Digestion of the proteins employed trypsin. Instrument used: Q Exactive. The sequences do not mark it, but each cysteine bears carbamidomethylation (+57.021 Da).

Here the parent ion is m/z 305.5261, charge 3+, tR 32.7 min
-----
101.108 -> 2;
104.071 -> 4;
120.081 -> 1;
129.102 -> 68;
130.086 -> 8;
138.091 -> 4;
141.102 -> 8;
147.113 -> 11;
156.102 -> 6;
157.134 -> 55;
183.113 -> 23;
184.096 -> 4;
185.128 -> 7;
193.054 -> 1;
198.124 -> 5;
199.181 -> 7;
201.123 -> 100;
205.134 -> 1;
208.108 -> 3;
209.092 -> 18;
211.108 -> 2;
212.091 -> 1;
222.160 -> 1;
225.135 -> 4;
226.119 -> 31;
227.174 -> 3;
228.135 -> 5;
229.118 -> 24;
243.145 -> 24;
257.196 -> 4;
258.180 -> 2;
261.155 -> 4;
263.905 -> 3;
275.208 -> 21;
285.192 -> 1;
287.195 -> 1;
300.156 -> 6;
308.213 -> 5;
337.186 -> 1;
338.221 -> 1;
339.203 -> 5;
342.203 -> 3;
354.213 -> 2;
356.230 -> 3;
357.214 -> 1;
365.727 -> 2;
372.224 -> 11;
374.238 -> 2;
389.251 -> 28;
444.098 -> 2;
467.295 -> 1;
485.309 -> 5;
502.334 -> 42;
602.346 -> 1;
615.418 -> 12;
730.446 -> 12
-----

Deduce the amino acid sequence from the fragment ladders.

The precursor appears at m/z 305.5261 with charge 3+; its neutral mass is 913.556 Da.

In the y series, reading runs from the C-terminus and begins at water plus a proton (19.018):
y1 147.113: +128.095 = K
y2 275.208: +128.095 = K
y3 389.251: +114.043 = N
y4 502.334: +113.083 = L/I
y5 615.418: +113.084 = L/I
y6 730.446: +115.028 = D
The last y ion falls 184.12 short of MH+, which corresponds to a mass that would fit A + L/I

b fragments, read from the N-terminus, starting with one proton (1.007):
b2 185.128: +184.121 = a mass that would fit A + L/I
b3 300.156: +115.028 = D

These singly charged ions give only part of the sequence: {184.121}DLLNKK. L stands for leucine or isoleucine, which have the same mass.

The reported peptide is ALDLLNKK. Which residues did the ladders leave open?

184.121: AL, 184.121 by calculation
Its calculated mass is 913.560 Da, and the precursor gives 913.556.

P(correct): 0.90
Peak identities: 147.11 (y1 +K) | 275.21 (y2 +K) | 389.25 (y3 +N) | 502.33 (y4 +L) | 615.42 (y5 +L) | 308.21 (y5^2) | 730.45 (y6 +D) | 365.73 (y6^2) | 185.13 (b2 +AL) | 300.16 (b3 +D) | 129.10 (y1-H2O) | 130.09 (y1-NH3) | 257.20 (y2-H2O) | 258.18 (y2-NH3) | 372.22 (y3-NH3) | 485.31 (y4-NH3) | 357.21 (y6-NH3^2) | 157.13 (a2) | 342.20 (int LDL) | 356.23 (int LNK) | 101.11 (imm. K)